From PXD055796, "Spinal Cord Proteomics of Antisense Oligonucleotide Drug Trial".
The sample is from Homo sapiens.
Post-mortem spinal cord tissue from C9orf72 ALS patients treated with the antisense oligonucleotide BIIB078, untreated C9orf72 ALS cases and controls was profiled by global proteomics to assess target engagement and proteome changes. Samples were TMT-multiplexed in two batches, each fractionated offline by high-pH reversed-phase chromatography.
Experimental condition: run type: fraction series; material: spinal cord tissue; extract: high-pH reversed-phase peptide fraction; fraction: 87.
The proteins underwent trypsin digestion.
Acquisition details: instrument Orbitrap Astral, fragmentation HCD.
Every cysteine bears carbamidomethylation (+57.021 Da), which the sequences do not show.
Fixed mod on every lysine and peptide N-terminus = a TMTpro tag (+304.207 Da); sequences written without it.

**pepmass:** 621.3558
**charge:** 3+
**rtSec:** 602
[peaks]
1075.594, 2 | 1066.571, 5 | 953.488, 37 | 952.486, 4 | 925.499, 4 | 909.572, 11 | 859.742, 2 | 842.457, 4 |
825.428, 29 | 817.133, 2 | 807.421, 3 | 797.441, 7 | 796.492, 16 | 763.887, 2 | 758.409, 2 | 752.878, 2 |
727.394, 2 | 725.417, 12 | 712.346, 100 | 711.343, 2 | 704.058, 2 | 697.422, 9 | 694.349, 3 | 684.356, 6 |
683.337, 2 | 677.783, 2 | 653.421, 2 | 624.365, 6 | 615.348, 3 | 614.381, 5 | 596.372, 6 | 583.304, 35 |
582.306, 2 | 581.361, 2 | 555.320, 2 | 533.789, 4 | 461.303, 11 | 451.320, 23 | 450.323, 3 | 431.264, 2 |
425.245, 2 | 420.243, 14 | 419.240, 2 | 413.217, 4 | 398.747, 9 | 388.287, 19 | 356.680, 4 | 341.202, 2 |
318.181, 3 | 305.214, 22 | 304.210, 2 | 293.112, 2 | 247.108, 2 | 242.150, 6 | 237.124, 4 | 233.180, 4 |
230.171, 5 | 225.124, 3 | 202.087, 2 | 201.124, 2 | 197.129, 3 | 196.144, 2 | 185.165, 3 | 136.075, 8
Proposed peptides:
1. DYELQLVT[-18.0106]YK (prob. 0.90)
Formula: C75[13C]14H138N14[15N]4O24 | Theoretical neutral mass: 1861.0482 Da | Neutral mass: 1861.046 Da | Residues the ladder does not order: none
Ion assignments:
136.075: imm Y
242.150: int(LQ)
247.108: int(T[-18.0106]Y)
293.112: int(YE)
305.214: cleaved tag
398.747: y(4)^2
420.243: b(1)
451.320: y(1)
583.304: b(2)
596.372: y(2)-H2O
614.381: y(2)
615.348: p-H2O^3
684.356: a(3)
697.422: y(3)
712.346: b(3)
796.492: y(4)
797.441: a(4)
807.421: b(4)-H2O
825.428: b(4)
909.572: y(5)
925.499: a(5)
953.488: b(5)
1066.571: b(6)